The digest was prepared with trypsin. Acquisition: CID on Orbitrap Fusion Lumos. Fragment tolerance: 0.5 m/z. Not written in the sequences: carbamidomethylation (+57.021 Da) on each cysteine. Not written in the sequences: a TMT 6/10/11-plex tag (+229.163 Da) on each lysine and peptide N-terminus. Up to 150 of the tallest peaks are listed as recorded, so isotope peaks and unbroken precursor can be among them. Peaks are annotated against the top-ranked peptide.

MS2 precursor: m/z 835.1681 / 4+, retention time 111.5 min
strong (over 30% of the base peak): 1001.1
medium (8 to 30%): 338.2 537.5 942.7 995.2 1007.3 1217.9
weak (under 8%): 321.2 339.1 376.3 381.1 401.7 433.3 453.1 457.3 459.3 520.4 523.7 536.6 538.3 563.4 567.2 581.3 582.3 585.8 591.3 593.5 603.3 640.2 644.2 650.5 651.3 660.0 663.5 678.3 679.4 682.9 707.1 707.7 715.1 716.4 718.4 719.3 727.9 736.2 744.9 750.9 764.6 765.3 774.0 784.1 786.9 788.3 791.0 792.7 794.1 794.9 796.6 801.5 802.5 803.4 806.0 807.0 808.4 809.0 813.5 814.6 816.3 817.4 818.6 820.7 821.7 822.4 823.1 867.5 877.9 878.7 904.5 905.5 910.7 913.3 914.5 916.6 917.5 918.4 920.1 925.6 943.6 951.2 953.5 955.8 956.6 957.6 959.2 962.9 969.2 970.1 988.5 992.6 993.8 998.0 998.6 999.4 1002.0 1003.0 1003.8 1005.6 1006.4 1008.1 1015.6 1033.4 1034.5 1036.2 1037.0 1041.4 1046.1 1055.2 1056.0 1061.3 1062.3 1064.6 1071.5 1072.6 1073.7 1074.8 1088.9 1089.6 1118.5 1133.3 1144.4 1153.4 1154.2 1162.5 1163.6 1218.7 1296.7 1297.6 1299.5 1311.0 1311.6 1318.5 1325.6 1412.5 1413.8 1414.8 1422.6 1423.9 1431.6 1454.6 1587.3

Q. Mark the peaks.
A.
- y(2) +YR, 338.2
- y(4) +QD, 581.3
- y(5) +H, 718.4
- y(6) +W, 904.5
- y(7) +E, 1033.4
- b(5)^2, 537.5
- b(7)^2 +PE, 650.5
- b(8)^2 +E, 715.1
- b(9)^2 +V, 764.6
- b(10)^2 +N, 821.7
- b(11)^2 +L, 877.9
- b(12)^2 +E, 942.7
- b(13)^2 +E, 1007.3
- b(14)^2 +Y, 1088.9
- b(15)^2 +E, 1153.4
- b(16)^2 +E, 1217.9
- b(17)^2 +W, 1311.0
- b(20)^3 +HQD, 1001.1
- b(20)-H2O^3 or b(20)-NH3^3, 995.2
- y(4) iso1, 582.3
- y(5) iso1, 719.3
- y(6) iso1, 905.5
- y(7) iso1, 1034.5

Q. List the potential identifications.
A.
1. LEMIKPEEVNLEEYEEWHQDYR | almost certain, 99%